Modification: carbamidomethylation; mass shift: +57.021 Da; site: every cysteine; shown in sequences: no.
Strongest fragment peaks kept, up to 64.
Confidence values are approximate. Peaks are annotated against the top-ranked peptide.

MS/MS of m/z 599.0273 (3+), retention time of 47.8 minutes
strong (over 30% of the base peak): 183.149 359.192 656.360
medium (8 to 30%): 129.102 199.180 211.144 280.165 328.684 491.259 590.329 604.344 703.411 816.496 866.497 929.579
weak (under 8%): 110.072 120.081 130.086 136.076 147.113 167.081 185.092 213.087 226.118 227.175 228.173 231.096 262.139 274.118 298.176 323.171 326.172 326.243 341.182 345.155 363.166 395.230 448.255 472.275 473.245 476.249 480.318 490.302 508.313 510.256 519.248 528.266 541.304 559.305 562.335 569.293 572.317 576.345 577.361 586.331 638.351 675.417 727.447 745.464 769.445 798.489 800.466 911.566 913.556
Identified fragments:
147.113	y1
262.139	y2
359.192	y3
472.275	y4
559.305	y5
656.360	y6
328.684	y6 2+
769.445	y7
866.497	y8
227.175	b2
326.243	b3
745.464	b7
816.496	b8
929.579	b9
129.102	y1-H2O
130.086	y1-NH3
341.182	y3-H2O
638.351	y6-H2O
727.447	b7-H2O
798.489	b8-H2O
911.566	b9-H2O
199.180	a2
167.081	internal PS-H2O
183.149	internal IP-CO
185.092	internal PS
211.144	internal IP
213.087	internal PD
280.165	internal IPS-H2O
298.176	internal IPS
326.172	internal LPD
363.166	internal FGSA
395.230	internal PIPS
508.313	internal PIPSL
510.256	internal PSLPD
120.081	Imm-F
Leading candidate: LLVKFGSAIPIPSLPDK (confidence 99%)
PTMs: none
Molecular formula: C86H143N19O22
Monoisotopic mass: 1794.0655 Da
Bonds covered: 12 of 16
From protein: Sorting nexin-9 (SNX9, Q9Y5X1)
Location: 297-313
Organism: Homo sapiens
Neutral mass: 1794.060 Da
Order not fixed by the main ion series: K4-S7

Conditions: Derived from Homo sapiens. Protease used: trypsin. Fragmented by HCD.